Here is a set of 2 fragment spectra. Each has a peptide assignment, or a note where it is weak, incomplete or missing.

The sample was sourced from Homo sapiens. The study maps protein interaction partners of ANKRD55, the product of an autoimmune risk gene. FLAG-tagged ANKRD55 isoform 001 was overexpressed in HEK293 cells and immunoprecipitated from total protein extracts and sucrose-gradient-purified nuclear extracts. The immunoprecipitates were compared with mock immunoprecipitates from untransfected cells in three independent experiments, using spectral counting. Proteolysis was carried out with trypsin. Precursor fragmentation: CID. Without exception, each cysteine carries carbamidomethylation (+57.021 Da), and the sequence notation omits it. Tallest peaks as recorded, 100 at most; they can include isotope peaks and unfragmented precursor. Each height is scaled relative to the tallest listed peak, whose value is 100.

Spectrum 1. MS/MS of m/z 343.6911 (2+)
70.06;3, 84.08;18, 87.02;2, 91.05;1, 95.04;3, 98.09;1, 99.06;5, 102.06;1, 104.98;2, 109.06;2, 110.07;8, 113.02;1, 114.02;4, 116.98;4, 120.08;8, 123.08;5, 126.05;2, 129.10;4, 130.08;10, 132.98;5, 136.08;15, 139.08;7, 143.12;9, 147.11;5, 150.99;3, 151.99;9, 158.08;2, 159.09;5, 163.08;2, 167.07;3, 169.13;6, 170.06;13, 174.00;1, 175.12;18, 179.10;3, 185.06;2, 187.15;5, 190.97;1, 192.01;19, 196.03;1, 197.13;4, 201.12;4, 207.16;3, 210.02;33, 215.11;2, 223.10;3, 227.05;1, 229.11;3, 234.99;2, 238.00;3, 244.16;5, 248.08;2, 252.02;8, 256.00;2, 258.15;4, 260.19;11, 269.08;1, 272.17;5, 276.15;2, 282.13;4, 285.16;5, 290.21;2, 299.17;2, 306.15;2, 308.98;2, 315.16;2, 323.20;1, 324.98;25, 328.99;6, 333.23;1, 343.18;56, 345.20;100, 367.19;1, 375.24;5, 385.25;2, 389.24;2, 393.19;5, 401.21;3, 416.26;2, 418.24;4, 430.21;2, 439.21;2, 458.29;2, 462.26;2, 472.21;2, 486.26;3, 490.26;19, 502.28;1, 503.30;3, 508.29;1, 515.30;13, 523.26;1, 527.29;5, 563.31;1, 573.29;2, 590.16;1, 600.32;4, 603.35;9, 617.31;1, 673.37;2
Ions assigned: 147.11 y1 +K, 244.16 y2 +P, 486.26 y5 +AGN, 573.29 y6 +S, 201.12 b2 +LS, 272.17 b3 +A, 129.10 y1-H2O, 130.08 y1-NH3, 523.26 b6-NH3, 70.06 Imm-P, 84.08 Imm-K-NH3
Candidates, best first:
  LSAGNPK | 0.90

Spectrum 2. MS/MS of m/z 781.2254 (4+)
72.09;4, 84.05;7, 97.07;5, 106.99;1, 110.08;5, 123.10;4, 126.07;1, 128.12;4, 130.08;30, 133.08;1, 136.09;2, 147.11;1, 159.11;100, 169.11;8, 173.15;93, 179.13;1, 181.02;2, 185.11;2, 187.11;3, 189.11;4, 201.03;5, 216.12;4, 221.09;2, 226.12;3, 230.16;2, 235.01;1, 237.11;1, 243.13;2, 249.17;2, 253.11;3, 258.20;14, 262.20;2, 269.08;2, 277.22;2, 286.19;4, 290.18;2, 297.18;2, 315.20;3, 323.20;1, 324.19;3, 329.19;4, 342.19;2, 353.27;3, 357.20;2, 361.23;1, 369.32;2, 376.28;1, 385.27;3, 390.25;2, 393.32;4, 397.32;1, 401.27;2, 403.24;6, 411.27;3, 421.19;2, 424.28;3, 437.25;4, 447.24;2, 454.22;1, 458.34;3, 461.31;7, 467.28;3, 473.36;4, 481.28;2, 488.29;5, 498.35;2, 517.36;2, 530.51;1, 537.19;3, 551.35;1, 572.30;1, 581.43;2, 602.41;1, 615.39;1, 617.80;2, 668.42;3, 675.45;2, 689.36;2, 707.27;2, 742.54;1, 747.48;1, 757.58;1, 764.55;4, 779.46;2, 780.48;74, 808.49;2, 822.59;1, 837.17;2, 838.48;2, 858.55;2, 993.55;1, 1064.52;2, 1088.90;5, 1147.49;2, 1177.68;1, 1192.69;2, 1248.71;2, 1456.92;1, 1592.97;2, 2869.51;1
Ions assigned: nothing assigned
Candidates, best first: unidentified